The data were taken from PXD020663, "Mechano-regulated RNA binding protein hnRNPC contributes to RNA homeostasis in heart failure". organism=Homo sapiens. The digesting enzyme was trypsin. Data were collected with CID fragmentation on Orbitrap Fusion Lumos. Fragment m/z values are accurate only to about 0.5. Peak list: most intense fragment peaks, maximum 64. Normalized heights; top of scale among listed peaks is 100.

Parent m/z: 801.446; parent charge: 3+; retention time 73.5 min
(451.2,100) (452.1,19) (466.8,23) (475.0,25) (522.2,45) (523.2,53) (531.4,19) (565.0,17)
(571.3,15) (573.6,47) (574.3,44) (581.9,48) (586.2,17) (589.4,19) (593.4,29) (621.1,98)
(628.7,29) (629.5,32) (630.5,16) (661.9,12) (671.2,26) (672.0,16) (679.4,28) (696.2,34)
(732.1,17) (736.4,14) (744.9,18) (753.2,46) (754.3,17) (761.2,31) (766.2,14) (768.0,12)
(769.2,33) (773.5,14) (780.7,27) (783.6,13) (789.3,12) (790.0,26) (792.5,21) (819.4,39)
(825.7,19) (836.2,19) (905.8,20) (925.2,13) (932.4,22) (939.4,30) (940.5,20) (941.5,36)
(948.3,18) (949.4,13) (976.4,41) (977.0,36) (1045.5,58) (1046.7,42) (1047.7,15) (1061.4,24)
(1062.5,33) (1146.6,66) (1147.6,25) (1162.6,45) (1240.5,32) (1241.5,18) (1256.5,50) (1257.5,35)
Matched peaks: 451.2 y1, 452.1 y1 13C, 522.2 y2, 565.0 b8-H2O++, 573.6 b8++, 593.4 y3, 628.7 y9++, 679.4 y10++, 736.4 y11++ or y4-NH3, 769.2 b12++, 783.6 y12-H2O++, 792.5 y12++, 819.4 b5, 976.4 b16++, 1045.5 b7, 1046.7 b7 13C, 1146.6 b8, 1147.6 b8 13C, 1256.5 y9, 1257.5 y9 13C
Plausible peptides:
#1 [TMTpro]-EANSIIITP[Oxidation]GYGLC[Carbamidomethyl]AAK[TMTpro]: 60%
Precursor neutral mass: 2401.316 Da